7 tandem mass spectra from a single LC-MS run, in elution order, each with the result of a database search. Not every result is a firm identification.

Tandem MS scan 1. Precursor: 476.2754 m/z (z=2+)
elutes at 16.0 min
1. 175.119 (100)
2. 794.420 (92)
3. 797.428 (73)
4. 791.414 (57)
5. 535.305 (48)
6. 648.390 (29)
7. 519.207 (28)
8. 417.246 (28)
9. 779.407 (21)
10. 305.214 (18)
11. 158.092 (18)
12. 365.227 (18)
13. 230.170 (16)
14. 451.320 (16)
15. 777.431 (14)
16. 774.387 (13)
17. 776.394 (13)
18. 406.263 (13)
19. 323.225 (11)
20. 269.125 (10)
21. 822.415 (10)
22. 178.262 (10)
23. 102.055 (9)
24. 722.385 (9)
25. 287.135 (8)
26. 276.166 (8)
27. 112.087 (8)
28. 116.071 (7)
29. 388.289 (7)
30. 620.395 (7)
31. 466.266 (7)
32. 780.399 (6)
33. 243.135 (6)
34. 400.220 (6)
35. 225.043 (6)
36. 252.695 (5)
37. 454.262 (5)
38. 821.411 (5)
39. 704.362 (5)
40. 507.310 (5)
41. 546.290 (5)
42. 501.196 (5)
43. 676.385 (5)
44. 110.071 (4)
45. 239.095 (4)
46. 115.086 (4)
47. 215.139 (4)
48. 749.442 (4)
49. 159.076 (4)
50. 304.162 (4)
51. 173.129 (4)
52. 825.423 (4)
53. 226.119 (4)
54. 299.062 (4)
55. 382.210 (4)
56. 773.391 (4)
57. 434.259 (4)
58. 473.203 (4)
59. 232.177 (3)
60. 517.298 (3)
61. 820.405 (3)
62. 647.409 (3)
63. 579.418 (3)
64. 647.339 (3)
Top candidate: unidentified

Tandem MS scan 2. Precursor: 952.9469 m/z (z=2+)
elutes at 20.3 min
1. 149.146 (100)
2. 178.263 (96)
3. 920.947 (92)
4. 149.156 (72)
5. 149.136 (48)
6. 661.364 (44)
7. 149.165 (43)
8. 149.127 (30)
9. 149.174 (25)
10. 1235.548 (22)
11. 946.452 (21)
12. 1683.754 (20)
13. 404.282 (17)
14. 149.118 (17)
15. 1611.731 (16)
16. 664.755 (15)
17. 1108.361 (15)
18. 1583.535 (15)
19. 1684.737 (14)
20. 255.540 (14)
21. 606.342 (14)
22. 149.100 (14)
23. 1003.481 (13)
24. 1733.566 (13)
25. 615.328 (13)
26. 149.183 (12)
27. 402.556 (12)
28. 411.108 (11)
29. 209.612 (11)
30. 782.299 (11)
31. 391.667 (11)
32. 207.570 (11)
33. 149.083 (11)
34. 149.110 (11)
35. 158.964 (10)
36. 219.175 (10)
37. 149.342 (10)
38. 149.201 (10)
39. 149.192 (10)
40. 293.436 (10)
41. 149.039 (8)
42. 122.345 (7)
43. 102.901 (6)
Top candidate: not identified

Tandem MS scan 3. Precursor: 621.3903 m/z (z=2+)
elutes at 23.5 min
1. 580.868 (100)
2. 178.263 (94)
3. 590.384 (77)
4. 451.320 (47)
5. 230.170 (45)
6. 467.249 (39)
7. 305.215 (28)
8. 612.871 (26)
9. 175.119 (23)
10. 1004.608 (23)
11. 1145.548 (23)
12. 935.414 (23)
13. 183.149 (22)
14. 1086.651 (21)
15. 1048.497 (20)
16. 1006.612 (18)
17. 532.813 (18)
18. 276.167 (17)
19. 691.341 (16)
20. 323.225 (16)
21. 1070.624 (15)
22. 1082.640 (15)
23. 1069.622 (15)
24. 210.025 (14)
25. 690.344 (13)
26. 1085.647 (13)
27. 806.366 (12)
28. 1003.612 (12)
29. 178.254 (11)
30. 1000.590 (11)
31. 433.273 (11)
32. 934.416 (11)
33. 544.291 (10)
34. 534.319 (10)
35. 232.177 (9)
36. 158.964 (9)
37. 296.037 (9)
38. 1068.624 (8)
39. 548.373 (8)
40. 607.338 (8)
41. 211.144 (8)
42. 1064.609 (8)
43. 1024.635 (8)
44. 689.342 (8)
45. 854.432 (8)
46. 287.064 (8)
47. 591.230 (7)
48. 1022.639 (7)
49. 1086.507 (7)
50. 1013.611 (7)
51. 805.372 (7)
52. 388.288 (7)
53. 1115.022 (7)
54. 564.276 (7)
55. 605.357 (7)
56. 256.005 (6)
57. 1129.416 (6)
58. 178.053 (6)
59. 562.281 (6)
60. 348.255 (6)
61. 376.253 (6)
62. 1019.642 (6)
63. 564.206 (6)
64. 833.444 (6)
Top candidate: not identified

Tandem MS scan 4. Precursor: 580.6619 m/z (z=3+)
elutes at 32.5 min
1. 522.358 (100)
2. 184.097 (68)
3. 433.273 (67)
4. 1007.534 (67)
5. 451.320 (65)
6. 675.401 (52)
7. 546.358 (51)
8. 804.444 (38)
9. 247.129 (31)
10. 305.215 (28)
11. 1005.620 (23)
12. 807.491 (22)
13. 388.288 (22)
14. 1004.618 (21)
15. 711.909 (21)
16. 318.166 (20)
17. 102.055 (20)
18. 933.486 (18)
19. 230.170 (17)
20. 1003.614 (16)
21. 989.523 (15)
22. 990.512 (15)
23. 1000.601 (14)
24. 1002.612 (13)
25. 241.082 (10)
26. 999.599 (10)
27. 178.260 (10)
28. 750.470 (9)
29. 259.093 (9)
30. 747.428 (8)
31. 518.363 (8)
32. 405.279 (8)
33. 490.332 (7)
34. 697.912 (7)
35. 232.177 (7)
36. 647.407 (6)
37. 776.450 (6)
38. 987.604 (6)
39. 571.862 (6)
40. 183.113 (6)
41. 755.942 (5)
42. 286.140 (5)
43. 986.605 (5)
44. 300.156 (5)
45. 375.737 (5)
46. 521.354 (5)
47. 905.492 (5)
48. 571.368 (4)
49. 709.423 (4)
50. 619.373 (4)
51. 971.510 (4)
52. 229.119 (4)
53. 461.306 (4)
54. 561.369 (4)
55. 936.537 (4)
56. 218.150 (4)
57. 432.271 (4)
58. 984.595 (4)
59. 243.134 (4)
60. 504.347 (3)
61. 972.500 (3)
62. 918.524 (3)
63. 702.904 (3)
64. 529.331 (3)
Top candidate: [TMTpro]-QLEEEEK[TMTpro]AR, 45%
Explained peaks:
1. 522.358 (100) none
2. 184.097 (68) none
3. 433.273 (67) b1
4. 1007.534 (67) none
5. 451.320 (65) none
6. 675.401 (52) b3
7. 546.358 (51) b2
8. 804.444 (38) b4
9. 247.129 (31) none
10. 305.215 (28) whole tag
11. 1005.620 (23) none
12. 807.491 (22) none
13. 388.288 (22) none
14. 1004.618 (21) none
15. 711.909 (21) none
16. 318.166 (20) none
17. 102.055 (20) Imm-E
18. 933.486 (18) b5
19. 230.170 (17) none
20. 1003.614 (16) none
21. 989.523 (15) none
22. 990.512 (15) none
23. 1000.601 (14) none
24. 1002.612 (13) none
25. 241.082 (10) none
26. 999.599 (10) none
27. 178.260 (10) none
28. 750.470 (9) none
29. 259.093 (9) none
30. 747.428 (8) none
31. 518.363 (8) a2
32. 405.279 (8) a1
33. 490.332 (7) none
34. 697.912 (7) none
35. 232.177 (7) none
36. 647.407 (6) a3
37. 776.450 (6) a4
38. 987.604 (6) none
39. 571.862 (6) none
40. 183.113 (6) none
41. 755.942 (5) none
42. 286.140 (5) none
43. 986.605 (5) none
44. 300.156 (5) none
45. 375.737 (5) none
46. 521.354 (5) none
47. 905.492 (5) a5
48. 571.368 (4) none
49. 709.423 (4) none
50. 619.373 (4) none
51. 971.510 (4) none
52. 229.119 (4) none
53. 461.306 (4) none
54. 561.369 (4) none
55. 936.537 (4) y5
56. 218.150 (4) none
57. 432.271 (4) none
58. 984.595 (4) none
59. 243.134 (4) none
60. 504.347 (3) none
61. 972.500 (3) none
62. 918.524 (3) none
63. 702.904 (3) none
64. 529.331 (3) b2-17

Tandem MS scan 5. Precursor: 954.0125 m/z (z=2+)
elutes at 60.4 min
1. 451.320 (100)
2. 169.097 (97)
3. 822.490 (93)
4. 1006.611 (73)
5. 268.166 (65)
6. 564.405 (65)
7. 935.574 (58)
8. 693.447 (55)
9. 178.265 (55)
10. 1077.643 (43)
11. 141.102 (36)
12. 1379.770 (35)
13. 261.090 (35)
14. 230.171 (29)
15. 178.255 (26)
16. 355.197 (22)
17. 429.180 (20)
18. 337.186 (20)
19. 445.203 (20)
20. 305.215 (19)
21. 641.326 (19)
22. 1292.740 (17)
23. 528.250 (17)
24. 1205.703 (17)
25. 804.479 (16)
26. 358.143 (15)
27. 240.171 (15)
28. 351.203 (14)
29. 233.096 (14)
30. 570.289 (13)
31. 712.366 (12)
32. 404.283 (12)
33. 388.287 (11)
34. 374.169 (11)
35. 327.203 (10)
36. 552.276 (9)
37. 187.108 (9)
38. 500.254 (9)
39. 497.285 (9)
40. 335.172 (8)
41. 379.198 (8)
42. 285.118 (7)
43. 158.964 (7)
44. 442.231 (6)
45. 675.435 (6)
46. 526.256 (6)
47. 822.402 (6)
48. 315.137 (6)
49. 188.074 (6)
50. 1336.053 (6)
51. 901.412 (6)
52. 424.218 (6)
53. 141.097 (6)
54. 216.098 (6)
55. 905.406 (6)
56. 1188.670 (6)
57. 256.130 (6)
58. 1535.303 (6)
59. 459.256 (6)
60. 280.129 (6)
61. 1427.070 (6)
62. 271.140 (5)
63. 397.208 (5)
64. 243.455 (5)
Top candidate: unknown

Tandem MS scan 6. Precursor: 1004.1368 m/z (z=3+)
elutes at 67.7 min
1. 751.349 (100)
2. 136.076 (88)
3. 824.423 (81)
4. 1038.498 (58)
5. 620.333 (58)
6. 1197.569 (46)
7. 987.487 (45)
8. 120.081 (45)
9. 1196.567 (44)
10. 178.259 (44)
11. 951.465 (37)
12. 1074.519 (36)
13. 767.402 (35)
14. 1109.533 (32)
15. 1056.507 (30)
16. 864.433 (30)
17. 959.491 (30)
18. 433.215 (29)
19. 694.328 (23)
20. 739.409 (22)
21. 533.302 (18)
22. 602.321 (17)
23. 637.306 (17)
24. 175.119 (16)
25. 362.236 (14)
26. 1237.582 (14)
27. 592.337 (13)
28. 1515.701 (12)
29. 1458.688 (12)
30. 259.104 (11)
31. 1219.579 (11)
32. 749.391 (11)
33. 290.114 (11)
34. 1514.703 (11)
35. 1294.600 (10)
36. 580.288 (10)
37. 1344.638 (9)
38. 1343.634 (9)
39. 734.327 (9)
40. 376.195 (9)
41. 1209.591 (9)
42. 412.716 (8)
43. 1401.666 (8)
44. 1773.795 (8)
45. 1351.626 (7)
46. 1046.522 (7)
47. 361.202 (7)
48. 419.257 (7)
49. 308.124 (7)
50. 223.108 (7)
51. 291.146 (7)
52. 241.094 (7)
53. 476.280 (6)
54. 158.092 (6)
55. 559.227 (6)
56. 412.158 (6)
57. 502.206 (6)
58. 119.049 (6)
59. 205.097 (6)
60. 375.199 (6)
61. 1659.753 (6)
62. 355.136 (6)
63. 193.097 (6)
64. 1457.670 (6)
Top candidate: no confident match
Some peaks fit a peptide that may have been co-isolated: [TMTpro]-GGGGSFGYSYGGGSGGGFSASSLGGGFGGGSR (3+, m/z 1003.80): 175.119 y1, 376.195 y4, 419.257 b2, 433.215 y5, 476.280 b3, 533.302 b4, 580.288 y6, 620.333 b5, 637.306 y7, 694.328 y8, 751.349 y9, 767.402 b6, 824.423 b7, 864.433 y10, 951.465 y11, 987.487 b8, 1038.498 y12, 1074.519 b9, 1109.533 y13, 1196.567 y14, 1237.582 b10, 1294.600 b11, 1343.634 y15, 1351.626 b12, 1457.670 y17, 1514.703 y18

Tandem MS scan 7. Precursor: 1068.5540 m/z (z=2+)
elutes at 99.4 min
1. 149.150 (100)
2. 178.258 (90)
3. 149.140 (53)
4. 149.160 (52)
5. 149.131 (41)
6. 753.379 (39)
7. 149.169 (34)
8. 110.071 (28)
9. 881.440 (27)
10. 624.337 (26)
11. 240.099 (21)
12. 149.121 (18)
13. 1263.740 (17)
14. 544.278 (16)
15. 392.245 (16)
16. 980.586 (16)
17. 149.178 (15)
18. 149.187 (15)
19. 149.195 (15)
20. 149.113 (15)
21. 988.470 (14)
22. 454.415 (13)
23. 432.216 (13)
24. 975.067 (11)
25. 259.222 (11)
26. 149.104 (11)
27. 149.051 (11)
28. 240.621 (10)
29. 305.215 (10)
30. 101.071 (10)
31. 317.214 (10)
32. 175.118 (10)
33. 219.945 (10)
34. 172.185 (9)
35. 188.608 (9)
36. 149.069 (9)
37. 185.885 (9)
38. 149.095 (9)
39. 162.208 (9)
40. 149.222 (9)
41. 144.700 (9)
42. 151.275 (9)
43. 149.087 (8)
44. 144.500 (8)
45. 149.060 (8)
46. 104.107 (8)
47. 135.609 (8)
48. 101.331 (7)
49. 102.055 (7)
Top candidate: not identified

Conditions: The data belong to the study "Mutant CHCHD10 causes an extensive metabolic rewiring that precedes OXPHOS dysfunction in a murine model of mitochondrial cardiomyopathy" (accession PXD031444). The sample is from Mus musculus. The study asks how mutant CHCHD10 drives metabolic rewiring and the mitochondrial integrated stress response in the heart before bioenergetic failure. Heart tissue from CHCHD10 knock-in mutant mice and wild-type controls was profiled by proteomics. Recorded for this sample: material: heart. Digestion: trypsin. The spectra come from Orbitrap Fusion Lumos, and fragmentation was by HCD.